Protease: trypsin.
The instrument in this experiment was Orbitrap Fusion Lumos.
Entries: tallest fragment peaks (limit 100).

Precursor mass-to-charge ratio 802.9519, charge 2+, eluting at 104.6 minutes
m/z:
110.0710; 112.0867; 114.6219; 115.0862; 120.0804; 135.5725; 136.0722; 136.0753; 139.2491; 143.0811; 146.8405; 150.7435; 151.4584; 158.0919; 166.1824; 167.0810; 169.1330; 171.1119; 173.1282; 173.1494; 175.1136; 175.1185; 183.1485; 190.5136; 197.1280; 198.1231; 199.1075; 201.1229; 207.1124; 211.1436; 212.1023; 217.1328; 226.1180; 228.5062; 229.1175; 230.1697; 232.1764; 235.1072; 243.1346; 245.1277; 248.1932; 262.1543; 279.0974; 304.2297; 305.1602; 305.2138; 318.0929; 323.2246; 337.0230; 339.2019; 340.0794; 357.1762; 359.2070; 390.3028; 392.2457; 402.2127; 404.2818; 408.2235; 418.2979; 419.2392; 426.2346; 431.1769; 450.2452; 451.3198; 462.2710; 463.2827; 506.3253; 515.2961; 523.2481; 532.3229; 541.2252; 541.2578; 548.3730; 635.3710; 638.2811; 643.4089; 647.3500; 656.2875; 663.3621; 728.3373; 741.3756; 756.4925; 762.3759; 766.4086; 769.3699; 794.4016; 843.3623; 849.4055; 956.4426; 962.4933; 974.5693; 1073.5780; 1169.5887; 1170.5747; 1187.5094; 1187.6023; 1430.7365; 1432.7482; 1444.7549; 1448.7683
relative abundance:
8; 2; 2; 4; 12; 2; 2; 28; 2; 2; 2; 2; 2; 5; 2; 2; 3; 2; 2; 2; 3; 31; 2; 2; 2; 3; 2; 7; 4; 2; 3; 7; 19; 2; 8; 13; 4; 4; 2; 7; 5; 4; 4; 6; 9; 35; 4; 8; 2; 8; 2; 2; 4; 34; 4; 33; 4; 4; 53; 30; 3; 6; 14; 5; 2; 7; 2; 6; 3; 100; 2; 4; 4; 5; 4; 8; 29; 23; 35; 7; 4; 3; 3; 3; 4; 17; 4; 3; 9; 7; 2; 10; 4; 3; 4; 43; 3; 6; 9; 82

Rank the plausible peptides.
[TMTpro]-LPQLSDDIPFR
Probability: 99%

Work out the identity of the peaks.
112.0867 is immonium R-NH3; 120.0804 is immonium F; 158.0919 is y1-NH3+; 173.1282 is internal LS-CO; 175.1185 is y1+; 183.1485 is internal IP-CO; 198.1231 is internal PQ-CO; 201.1229 is internal LS; 211.1436 is internal IP; 217.1328 is internal PF-CO; 226.1180 is internal PQ; 229.1175 is internal DI; 245.1277 is internal PF; 305.1602 is y2-NH3+; 305.2138 is whole tag; 318.0929 is internal SDD; 339.2019 is internal PQL; 390.3028 is a1+; 402.2127 is y3-NH3+; 418.2979 is b1+; 419.2392 is y3+; 426.2346 is internal PQLS; 431.1769 is internal LSDD; 515.2961 is y4-NH3+; 532.3229 is y4+; 541.2578 is internal PQLSD; 643.4089 is b3+; 647.3500 is y5+; 656.2875 is internal PQLSDD; 756.4925 is b4+; 762.3759 is y6+; 849.4055 is y7+; 962.4933 is y8+; 1073.5780 is b7+; 1169.5887 is y10-H2O+; 1170.5747 is y10-NH3+; 1187.6023 is y10+

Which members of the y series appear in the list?
y1, y3, y4, y5, y6, y7, y8 and y10.